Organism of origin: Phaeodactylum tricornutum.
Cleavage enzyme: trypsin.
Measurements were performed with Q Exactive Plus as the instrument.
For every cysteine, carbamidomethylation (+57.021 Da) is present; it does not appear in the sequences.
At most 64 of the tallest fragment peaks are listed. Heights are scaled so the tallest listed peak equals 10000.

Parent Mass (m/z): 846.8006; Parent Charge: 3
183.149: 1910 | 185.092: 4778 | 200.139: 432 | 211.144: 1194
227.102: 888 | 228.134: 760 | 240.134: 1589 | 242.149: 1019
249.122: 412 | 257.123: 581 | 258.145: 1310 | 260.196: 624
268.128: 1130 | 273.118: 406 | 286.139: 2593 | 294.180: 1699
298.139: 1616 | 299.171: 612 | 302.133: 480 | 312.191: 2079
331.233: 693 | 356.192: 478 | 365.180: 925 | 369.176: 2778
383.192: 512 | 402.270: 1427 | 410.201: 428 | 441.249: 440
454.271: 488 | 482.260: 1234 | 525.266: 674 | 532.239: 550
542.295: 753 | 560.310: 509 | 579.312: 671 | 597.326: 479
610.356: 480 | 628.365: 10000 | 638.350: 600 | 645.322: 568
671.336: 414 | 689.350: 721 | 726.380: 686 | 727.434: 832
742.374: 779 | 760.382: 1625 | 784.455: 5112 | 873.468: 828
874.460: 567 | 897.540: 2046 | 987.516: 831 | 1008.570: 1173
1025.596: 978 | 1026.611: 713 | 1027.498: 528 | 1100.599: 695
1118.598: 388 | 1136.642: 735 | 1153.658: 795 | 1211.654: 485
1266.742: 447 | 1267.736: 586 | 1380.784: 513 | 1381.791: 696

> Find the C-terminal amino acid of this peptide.
The residue is lysine (K).

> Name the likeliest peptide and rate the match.
- (+42.01)-AATPITFTEALNLQQLGVPEAAIK (99%)

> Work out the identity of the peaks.
628.365: y6, 784.455: y8, 185.092: b2, 369.176: internal PEAA, 286.139: b3, 312.191: internal TPI, 897.540: y9, 183.149: internal PI-CO, 294.180: internal TPI-H2O, 298.139: internal PEA, 402.270: y4, 258.145: a3, 482.260: internal PEAAI, 211.144: internal PI, 1008.570: y10-NH3, 268.128: b3-H2O, 242.149: internal LQ, 1025.596: y10, 365.180: b4-H2O, 227.102: internal PE, 727.434: y7, 1153.658: y11, 228.134: internal LN, 689.350: internal PITFTE, 1381.791: y13 isotope, 331.233: y3, 726.380: b7-H2O, 579.312: b6-H2O, 260.196: y2, 299.171: internal ALN, 1267.736: y12 isotope, 257.123: internal QQ, 1380.784: y13, 383.192: b4, 560.310: internal PITFT, 302.133: internal TEA, 610.356: y6-H2O, 597.326: b6, 356.192: internal NLQ, 1266.742: y12, 200.139: internal LN-CO, 249.122: internal TF

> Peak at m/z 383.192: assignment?
The ion b4 accounts for m/z 383.192: the first 4 residues (AATP), charge 1+.

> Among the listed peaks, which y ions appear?
y2, y3, y4, y6, y7, y8, y9, y10, y11, y12 and y13.